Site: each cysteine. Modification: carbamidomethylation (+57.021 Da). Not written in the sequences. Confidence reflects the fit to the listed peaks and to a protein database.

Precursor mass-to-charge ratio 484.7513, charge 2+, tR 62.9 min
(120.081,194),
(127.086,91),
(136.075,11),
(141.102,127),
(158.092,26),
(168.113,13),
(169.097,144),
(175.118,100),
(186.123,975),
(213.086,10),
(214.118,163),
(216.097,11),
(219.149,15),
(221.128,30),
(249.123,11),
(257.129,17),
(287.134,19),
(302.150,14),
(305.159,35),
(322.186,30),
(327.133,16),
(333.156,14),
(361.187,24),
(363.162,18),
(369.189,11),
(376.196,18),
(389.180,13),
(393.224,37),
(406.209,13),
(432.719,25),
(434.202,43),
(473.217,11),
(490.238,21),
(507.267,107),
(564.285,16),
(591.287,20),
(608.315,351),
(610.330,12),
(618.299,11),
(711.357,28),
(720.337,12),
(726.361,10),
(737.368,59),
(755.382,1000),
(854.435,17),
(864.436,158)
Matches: {"NVFTNAFR": "99%"}
Theoretical neutral mass: 967.4876 Da
Mass error: +0.5 ppm
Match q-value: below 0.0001
Protein: Myeloperoxidase (MPO, P05164)
Precursor neutral mass: 967.488 Da
Peaks accounted for: 120.081: imm. F, 158.092: y1-NH3, 175.118: y1, 186.123: a2, 214.118: b2, 216.097: int. TN, 221.128: int. FT-CO, 249.123: int. FT, 287.134: int. TNA, 305.159: y2-NH3, 322.186: y2, 333.156: int. NAF, 361.187: b3, 369.189: y6-H2O^2, 376.196: y3-NH3, 393.224: y3, 434.202: int. FTNA, 490.238: y4-NH3, 507.267: y4, 591.287: y5-NH3, 608.315: y5, 737.368: y6-H2O, 755.382: y6

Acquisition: The specimen is from Homo sapiens. Experimental condition: material: L-PRF conditioned medium; extract: conditioned medium, 3 kDa ultrafiltration. The digest was prepared with trypsin. Precursors were fragmented using HCD; instrument: LTQ Orbitrap Elite.